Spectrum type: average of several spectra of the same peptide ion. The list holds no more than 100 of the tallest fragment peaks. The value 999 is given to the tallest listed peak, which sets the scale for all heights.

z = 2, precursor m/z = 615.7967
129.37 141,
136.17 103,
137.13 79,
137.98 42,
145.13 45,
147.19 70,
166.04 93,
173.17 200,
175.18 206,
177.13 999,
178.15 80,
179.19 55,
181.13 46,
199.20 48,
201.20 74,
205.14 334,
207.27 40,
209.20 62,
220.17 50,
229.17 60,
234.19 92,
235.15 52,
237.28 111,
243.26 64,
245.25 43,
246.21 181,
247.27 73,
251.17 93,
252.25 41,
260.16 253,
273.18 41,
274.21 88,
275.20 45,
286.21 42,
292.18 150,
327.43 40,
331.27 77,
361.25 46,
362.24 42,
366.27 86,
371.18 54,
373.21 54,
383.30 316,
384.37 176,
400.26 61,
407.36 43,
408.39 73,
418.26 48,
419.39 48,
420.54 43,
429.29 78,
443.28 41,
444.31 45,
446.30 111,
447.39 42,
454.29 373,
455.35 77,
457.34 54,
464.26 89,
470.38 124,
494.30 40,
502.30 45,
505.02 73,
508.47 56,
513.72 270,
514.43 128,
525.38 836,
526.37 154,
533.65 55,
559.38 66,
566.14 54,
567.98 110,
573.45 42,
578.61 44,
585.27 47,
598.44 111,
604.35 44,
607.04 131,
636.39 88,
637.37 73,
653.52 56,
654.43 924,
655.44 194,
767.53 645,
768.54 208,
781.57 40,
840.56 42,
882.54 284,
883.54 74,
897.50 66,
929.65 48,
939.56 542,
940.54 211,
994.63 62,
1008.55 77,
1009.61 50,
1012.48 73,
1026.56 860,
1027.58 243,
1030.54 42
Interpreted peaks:
175.18  y1 +R
246.21  y2 +A
383.30  y3 +H
454.29  y4 +A
525.38  y5 +A
654.43  y6 +E
767.53  y7 +L
882.54  y8 +D
939.56  y9 +G
470.38  y9^2+
1026.56  y10 +S
205.14  b2 +GF
292.18  b3 +S
464.26  b5 +GD
229.17  y2-NH3
366.27  y3-NH3
636.39  y6-H2O
1008.55  y10-H2O
274.21  b3-H2O
331.27  b4-H2O
446.30  b5-H2O
559.38  b6-H2O
177.13  a2
607.04  precursor-H2O^2+
447.39  b5-H2O iso1
455.35  y4 iso1
526.37  y5 iso1
655.44  y6 iso1
768.54  y7 iso1
883.54  y8 iso1
940.54  y9 iso1
1027.58  y10 iso1
Best hit: GFSGDLEAAHAR (confident, 99%)
PTMs: none; Matched intensity: 65%; Bond coverage: 10 of 11

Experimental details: Species of origin: Zea mays. Fragmentation was done with HCD. Expect fragment mass errors of up to 0.5 m/z.